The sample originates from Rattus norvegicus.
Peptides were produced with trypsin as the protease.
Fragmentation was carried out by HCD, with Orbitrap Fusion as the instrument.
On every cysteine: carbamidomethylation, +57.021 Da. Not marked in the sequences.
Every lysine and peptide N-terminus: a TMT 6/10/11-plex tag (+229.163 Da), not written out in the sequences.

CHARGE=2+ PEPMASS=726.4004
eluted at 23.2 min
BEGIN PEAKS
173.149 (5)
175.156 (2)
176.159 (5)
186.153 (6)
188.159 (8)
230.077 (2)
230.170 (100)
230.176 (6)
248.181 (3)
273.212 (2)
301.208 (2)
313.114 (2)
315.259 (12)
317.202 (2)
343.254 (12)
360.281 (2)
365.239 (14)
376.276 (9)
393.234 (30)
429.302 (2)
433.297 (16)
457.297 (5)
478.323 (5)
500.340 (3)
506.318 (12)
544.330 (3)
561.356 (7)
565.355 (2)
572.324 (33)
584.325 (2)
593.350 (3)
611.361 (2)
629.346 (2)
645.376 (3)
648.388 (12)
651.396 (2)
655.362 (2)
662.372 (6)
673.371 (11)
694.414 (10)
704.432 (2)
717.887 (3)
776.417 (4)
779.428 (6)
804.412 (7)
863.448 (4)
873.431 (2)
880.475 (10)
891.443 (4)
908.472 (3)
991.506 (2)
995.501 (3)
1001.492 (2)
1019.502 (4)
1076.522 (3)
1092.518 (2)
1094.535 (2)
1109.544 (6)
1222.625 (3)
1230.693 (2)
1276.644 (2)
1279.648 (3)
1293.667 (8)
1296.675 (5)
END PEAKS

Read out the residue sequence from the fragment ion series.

For the precursor at m/z 726.4004 in charge state 2+, the neutral mass is 1450.786 Da.

y series read C-terminus first; origin at water plus a proton (19.018):
y1 376.276: +357.258 = K(+229.16)
y2 433.297: +57.021 = G
y3 561.356: +128.059 = Q
y4 648.388: +87.032 = S
y5 779.428: +131.040 = M
y6 880.475: +101.047 = T
y7 995.501: +115.026 = D
y8 1109.544: +114.043 = N
Last y ion to MH+: 342.25 = L/I with the terminal +229.16

b ladder, read from the N-terminal end, beginning with a proton (1.007):
b1 343.254: +342.247 = L/I with the terminal +229.16
b2 457.297: +114.043 = N
b3 572.324: +115.027 = D
b4 673.371: +101.047 = T
b5 804.412: +131.041 = M
b6 891.443: +87.031 = S
b7 1019.502: +128.059 = Q
b8 1076.522: +57.020 = G
MH+ minus water minus the last b ion: 357.26 = K(+229.16)

The peptide LNDTMSQGK is the match, with a theoretical mass of 1450.786 Da. The masses do not tell L from I, so that choice is not read from the ladders.

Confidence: 99%
Labelled peaks: 230.170: cleaved tag | 315.259: a1 | 343.254: b1 | 376.276: y1 | 429.302: a2 | 433.297: y2 | 457.297: b2 | 544.330: a3 | 561.356: y3 | 572.324: b3 | 645.376: a4 | 648.388: y4 | 655.362: b4-18 | 673.371: b4 | 717.887: precursor-17^2+ | 776.417: a5 | 779.428: y5 | 804.412: b5 | 863.448: y6-17 | 873.431: b6-18 | 880.475: y6 | 891.443: b6 | 991.506: a7 | 995.501: y7 | 1001.492: b7-18 | 1019.502: b7 | 1076.522: b8 | 1092.518: y8-17 | 1109.544: y8